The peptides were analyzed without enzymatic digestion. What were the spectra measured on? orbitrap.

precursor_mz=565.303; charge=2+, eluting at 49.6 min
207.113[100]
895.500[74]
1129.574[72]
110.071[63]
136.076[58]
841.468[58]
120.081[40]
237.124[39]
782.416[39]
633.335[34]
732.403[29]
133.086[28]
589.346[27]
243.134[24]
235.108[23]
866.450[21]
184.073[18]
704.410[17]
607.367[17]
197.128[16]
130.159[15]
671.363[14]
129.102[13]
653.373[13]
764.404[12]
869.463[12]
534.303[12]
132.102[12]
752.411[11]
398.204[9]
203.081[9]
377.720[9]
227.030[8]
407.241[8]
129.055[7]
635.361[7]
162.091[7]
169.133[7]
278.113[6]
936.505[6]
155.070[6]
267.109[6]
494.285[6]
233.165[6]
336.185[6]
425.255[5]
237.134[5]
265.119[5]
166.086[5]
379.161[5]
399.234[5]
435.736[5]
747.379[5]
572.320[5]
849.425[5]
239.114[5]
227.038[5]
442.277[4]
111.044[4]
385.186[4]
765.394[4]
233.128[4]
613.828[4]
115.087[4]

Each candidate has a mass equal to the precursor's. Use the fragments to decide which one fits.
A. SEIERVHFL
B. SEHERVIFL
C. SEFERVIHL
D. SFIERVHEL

Answer: D (SFIERVHEL).

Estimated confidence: 0.99
Peak identities: Imm-H = 110.071; Imm-F = 120.081; y1 = 132.102; a2 = 207.113; b2 = 235.108; VH internal = 237.134; HE-CO internal = 239.114; y2-H2O = 243.134; HE internal = 267.109; y3 = 398.204; IER internal = 399.234; b5 = 633.335; y5-H2O = 635.361; y5 = 653.373; a6 = 704.410; b6 = 732.403; y6-H2O = 764.404; y6-NH3 = 765.394; y6 = 782.416; a7 = 841.468; b7 = 869.463; y7 = 895.500
Further peaks fit a co-eluting peptide: TYNYPVRAF [z=2] - y1 = 166.086; y2 = 237.124; b2 = 265.119; b3 = 379.161; y5 = 589.346; y6 = 752.411; y7 = 866.450